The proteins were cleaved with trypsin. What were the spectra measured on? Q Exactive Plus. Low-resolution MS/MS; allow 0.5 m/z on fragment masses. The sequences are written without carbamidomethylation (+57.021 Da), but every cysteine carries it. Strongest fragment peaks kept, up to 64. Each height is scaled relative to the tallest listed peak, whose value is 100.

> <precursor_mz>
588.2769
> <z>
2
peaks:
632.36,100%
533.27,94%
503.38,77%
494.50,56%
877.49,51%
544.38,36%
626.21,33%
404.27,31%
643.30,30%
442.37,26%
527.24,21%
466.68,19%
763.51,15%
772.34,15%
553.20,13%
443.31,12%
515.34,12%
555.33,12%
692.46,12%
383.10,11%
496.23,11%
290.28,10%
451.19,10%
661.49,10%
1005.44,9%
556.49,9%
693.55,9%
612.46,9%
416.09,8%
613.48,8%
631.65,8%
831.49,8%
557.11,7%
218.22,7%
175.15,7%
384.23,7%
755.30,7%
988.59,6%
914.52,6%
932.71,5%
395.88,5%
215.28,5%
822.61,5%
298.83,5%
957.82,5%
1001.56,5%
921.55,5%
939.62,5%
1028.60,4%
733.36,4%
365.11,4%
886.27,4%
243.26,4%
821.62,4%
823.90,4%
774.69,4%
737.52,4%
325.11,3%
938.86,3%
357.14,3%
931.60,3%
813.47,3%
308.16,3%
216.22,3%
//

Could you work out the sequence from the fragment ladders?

Precursor m/z 588.2769 at 2+ works out to 1174.539 Da neutral mass.

y series, read from the C-terminus, beginning at water plus a proton (19.018):
y1 175.15: +156.13 = R
y2 290.28: +115.13 = D
y3 404.27: +113.99 = N
y4 533.27: +129.00 = E
y5 632.36: +99.09 = V
y6 763.51: +131.15 = M
y7 877.49: +113.98 = N
y8 1005.44: +127.95 = K/Q
What is left from the last y ion to MH+: 170.11 = a gap consistent with A + V, or G + L/I

b series, read from the N-terminus, starting from a proton (1.007):
b 544.38: +543.37 = an unread stretch
b 643.30: +98.92 = V
b 772.34: +129.04 = E
b 1001.56: +229.22 = a gap consistent with D + N, or K/Q + T
The last b ion falls 155.98 short of MH+ minus water, which corresponds to R

These singly charged ions give only part of the sequence: [170.11](K/Q)NMVENDR.

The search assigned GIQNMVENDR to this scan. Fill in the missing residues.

170.11: GI, 170.106 by calculation
Its calculated mass is 1174.540 Da, and the precursor gives 1174.539.

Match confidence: 99%
Assigned peaks:
ion	m/z
y1	175.15
y2	290.28
y3	404.27
y4	533.27
y5	632.36
y6	763.51
y7	877.49
y8	1005.44
y8^2	503.38
b5	544.38
b6	643.30
b7	772.34
b9	1001.56
y4-18	515.34
y8-17	988.59
y8-18^2	494.50
b5-17	527.24
b7-17	755.30